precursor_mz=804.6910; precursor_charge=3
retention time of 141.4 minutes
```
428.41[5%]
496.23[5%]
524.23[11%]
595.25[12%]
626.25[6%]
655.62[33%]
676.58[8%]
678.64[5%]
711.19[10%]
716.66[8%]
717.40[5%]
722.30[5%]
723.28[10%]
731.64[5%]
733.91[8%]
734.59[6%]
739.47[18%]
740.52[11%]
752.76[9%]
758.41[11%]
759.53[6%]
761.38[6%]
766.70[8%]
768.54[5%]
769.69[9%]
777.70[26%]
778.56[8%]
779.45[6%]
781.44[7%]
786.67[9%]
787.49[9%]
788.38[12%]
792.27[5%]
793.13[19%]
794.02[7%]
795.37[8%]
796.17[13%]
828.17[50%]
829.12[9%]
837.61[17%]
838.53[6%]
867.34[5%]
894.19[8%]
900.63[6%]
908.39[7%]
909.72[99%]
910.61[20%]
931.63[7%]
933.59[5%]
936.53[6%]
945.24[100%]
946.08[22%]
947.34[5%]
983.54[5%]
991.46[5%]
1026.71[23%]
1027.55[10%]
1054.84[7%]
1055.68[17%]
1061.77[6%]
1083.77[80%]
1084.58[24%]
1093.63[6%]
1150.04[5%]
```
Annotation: 524.23 [b5]; 595.25 [b6]; 626.25 [y5]; 655.62 [b12++]; 676.58 [y11++]; 733.91 [y12++]; 739.47 [y6]; 740.52 [y6 iso1]; 752.76 [b13++]; 758.41 [b7]; 759.53 [b7 iso1]; 777.70 [y13++]; 828.17 [y14++]; 837.61 [b15++]; 894.19 [b16++]; 909.72 [y15++ or y8]; 945.24 [y16++]; 1026.71 [y17++]; 1083.77 [y19++]
ID: DMGGYAYTSDFTH[Carbamidomethyl]AVIDNLQH
Posterior probability: 0.60
Close rivals: DMGGYAYTSD[Carbamidomethyl]FTHAVIDNLQH (0.05)
Positional isomers that this scan does not fully resolve.

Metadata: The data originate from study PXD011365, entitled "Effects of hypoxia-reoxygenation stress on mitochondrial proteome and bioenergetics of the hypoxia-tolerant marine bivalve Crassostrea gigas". Sample origin: Magallana gigas. Sample details: material: gill mitochondria; extract: phosphoprotein-enriched mitochondrial proteins. Digest: trypsin. The spectra were recorded with CID fragmentation. Fragments were measured at unit resolution, so match them within 0.5 m/z.